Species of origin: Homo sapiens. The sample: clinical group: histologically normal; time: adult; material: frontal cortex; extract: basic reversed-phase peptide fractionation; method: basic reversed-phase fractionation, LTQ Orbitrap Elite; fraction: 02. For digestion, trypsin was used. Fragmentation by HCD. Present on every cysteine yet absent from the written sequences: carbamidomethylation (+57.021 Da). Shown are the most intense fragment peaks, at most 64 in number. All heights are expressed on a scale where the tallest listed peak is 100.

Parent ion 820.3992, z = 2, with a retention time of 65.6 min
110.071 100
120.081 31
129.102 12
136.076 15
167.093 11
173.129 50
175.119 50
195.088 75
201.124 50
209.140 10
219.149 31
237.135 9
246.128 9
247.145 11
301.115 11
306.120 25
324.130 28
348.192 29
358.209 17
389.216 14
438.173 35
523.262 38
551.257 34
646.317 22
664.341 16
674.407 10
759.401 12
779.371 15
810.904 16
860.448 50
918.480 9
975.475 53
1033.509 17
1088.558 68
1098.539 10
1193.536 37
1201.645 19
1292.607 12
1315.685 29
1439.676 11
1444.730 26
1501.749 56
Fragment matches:
175.119,y(1)
389.216,y(3)
646.317,y(6)
759.401,y(7)
860.448,y(8)
975.475,y(9)
1088.558,y(10)
1201.645,y(11)
1315.685,y(12)
1444.730,y(13)
1501.749,y(14)
195.088,b(2)
324.130,b(3)
438.173,b(4)
551.257,b(5)
664.341,b(6)
779.371,b(7)
306.120,b(3)-H2O
167.093,a(2)
523.262,a(5)
810.904,precursor-H2O^2
301.115,internal GEN
110.071,immonium H
Peptide candidates:
1. HGENIIDTLGAEVDR isolated at M+1 (confidence 0.90)
Mods: none
Formula: C68H111N21O26
Monoisotopic mass: 1637.8009 Da
Protein: Proton-coupled zinc antiporter SLC30A9, mitochondrial (SLC30A9, Q6PML9)
Organism: Homo sapiens
Observed mass: 1638.784 Da (M+1 peak)
Order taken from the database: G10-E12, V13-D14